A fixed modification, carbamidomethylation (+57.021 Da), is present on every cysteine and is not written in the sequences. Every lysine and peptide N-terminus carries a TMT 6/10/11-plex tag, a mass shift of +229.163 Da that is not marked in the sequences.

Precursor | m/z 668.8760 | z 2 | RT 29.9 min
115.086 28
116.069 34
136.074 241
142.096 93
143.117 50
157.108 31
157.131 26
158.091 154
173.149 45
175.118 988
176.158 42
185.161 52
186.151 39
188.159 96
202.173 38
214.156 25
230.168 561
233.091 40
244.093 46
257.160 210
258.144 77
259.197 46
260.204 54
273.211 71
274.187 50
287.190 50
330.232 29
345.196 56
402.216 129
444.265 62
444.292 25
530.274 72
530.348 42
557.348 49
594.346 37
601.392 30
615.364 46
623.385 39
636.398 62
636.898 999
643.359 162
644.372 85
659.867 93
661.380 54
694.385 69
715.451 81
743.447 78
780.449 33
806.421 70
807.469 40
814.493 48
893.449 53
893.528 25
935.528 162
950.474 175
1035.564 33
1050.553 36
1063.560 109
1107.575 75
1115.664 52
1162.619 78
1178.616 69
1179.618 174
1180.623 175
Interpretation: GDQLYSGIVR, probability 0.99
Modifications: only the fixed ones
Calculated monoisotopic mass: 1335.7350 Da
Precursor error: +1.9 ppm
Bond coverage: 9 of 9
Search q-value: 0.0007
Protein: Cytochrome b561 domain-containing protein (HaLaN_02657, A0A699YNV5)
Position in protein: 143-152
Precursor neutral mass: 1335.737 Da
Order not fixed by the main ion series: none
Peak annotations:
115.086 28 unknown
116.069 34 unknown
136.074 241 immonium Y
142.096 93 unknown
143.117 50 unknown
157.108 31 y1-H2O
157.131 26 unknown
158.091 154 y1-NH3
173.149 45 unknown
175.118 988 y1
176.158 42 unknown
185.161 52 unknown
186.151 39 unknown
188.159 96 unknown
202.173 38 unknown
214.156 25 unknown
230.168 561 cleaved tag
233.091 40 unknown
244.093 46 DQ internal
257.160 210 y2-NH3
258.144 77 SGI internal
259.197 46 a1
260.204 54 unknown
273.211 71 unknown
274.187 50 y2
287.190 50 b1
330.232 29 unknown
345.196 56 unknown
402.216 129 b2
444.265 62 unknown
444.292 25 y4
530.274 72 b3
530.348 42 unknown
557.348 49 unknown
594.346 37 unknown
601.392 30 unknown
615.364 46 a4
623.385 39 unknown
636.398 62 unknown
636.898 999 unknown
643.359 162 b4
644.372 85 unknown
659.867 93 p-H2O²⁺
661.380 54 unknown
694.385 69 y6
715.451 81 unknown
743.447 78 unknown
780.449 33 unknown
806.421 70 b5
807.469 40 y7
814.493 48 unknown
893.449 53 b6
893.528 25 unknown
935.528 162 y8
950.474 175 b7
1035.564 33 a8
1050.553 36 y9
1063.560 109 b8
1107.575 75 unknown
1115.664 52 unknown
1162.619 78 b9
1178.616 69 unknown
1179.618 174 unknown
1180.623 175 unknown
Probably co-isolated: DVISVAM[+15.9949]K [z=2] - b2 444.27, b3 557.35, y3 594.35, b5 743.45, y5 780.45, y6 893.53

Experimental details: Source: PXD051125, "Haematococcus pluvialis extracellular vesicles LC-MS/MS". enzyme=trypsin.